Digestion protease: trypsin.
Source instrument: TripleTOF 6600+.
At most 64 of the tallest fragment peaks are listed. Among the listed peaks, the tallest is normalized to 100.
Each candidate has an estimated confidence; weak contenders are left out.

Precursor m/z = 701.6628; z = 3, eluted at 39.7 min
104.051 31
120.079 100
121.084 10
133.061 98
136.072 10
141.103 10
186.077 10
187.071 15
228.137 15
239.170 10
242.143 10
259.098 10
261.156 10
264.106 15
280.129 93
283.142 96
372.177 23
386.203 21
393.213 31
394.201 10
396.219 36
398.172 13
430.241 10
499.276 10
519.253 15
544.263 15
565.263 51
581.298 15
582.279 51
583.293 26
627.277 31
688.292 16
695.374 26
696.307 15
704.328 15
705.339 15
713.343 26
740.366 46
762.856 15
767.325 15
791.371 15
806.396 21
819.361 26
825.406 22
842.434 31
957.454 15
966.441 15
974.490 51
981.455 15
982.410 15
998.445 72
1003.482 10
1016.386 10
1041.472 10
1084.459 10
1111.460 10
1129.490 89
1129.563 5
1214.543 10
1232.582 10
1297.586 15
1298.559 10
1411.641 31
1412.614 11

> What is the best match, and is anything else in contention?
FYSTQIEEMPANIGELFN
Confidence: 0.99
Other contenders: none

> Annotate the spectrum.
* 104.051 = Imm-M
* 120.079 = Imm-F
* 121.084 = Imm-F 13C
* 133.061 = y(1)
* 187.071 = GE internal
* 280.129 = y(2)
* 283.142 = a(2)
* 372.177 = IEE internal
* 393.213 = y(3)
* 398.172 = b(3)
* 627.277 = b(5)
* 740.366 = b(6)
* 806.396 = y(7)
* 957.454 = y(9)-NH3
* 974.490 = y(9)
* 998.445 = b(8)
* 1111.460 = b(9)-H2O
* 1129.490 = b(9)
* 1297.586 = b(11)
* 1411.641 = b(12)

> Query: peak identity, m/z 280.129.
That peak, m/z 280.129, is y(2): the last 2 residues (FN), charge 1+.

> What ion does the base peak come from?
Assignment for m/z 120.079: Imm-F, i.e. the immonium ion of phenylalanine.